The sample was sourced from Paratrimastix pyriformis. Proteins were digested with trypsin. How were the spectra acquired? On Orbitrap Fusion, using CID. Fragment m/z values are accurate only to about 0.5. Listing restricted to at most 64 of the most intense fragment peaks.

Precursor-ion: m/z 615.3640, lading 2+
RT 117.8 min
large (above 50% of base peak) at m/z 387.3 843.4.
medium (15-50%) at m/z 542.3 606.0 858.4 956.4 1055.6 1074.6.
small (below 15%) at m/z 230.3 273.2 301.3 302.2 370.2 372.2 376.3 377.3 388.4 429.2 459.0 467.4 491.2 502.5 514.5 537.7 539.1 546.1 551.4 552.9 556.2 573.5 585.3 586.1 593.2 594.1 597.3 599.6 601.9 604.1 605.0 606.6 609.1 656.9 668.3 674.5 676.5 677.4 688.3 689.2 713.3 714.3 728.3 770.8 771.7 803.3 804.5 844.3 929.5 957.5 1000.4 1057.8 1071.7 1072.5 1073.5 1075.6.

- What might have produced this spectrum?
  [TMT6plex]-AAGLWDLVR [99%]

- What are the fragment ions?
  273.2 [a1] | 301.3 [b1] | 370.2 [y3-NH3] | 372.2 [b2] | 387.3 [y3] | 388.4 [y3 13C] | 429.2 [b3] | 502.5 [y4] | 542.3 [b4] | 606.6 [precursor-H2O^2] | 688.3 [y5] | 689.2 [y5 13C] | 728.3 [b5] | 843.4 [b6] | 844.3 [b6 13C] | 858.4 [y7] | 929.5 [y8] | 956.4 [b7] | 957.5 [b7 13C] | 1055.6 [b8]

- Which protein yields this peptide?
  cysteine-S-conjugate beta-lyase (PAPYR_8999, A0ABQ8UGI6), residues 320 to 328.

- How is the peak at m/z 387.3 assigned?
  Ion: y3. m/z: 387.3. Corresponds to the last 3 residues (LVR), charge 1+.

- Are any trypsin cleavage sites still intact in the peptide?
  It has none.